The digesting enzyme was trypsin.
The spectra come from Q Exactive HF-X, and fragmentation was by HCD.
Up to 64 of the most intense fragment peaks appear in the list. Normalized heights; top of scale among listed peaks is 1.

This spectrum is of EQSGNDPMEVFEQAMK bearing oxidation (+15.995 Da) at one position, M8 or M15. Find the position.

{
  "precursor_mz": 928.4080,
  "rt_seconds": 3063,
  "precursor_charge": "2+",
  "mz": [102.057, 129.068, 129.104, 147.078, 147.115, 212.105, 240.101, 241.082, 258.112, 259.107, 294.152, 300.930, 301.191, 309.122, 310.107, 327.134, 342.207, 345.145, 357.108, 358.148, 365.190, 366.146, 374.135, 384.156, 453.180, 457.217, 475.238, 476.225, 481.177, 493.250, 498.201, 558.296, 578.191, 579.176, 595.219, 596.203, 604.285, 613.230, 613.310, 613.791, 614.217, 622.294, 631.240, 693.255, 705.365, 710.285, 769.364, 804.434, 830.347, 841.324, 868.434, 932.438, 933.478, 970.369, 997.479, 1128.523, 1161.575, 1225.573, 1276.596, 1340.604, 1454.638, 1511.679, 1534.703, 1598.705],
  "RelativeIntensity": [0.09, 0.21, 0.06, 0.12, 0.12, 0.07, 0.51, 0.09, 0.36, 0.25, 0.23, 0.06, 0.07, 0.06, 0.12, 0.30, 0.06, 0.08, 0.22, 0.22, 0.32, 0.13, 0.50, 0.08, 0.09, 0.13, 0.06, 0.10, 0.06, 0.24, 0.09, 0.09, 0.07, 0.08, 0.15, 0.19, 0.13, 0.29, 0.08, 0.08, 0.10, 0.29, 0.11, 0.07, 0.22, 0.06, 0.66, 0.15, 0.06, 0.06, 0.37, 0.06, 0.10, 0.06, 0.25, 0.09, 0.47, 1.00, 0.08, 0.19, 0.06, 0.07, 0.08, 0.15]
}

The site of modification is M15; the peptide is EQSGNDPMEVFEQAM(ox)K. Checked against y3 at 365.190, y6 at 769.364 and y7 at 868.434: M15 fits, no fit for M8.

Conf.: 0.99
Identified fragments: 102.057 a1, 129.104 y1-H2O, 147.115 y1, 240.101 b2-H2O, 241.082 b2-NH3, 258.112 b2, 259.107 int. SGN, 294.152 y2, 301.191 y3-CH4SO, 327.134 b3-H2O, 345.145 b3, 358.148 int. PME, 365.190 y3, 374.135 int. SGND, 384.156 b4-H2O, 457.217 int. PMEV, 475.238 y4-H2O, 476.225 y4-NH3, 493.250 y4, 498.201 b5-H2O, 558.296 y5-CH4SO, 604.285 y5-H2O, 613.230 b6-H2O, 614.217 b6-NH3, 622.294 y5, 631.240 b6, 705.365 y6-CH4SO, 710.285 b7-H2O, 769.364 y6, 804.434 y7-CH4SO, 841.324 b8-H2O, 868.434 y7, 933.478 y8-CH4SO, 970.369 b9-H2O, 997.479 y8, 1128.523 y9, 1161.575 y10-CH4SO, 1225.573 y10, 1276.596 y11-CH4SO, 1340.604 y11, 1454.638 y12, 1511.679 y13, 1534.703 y14-CH4SO, 1598.705 y14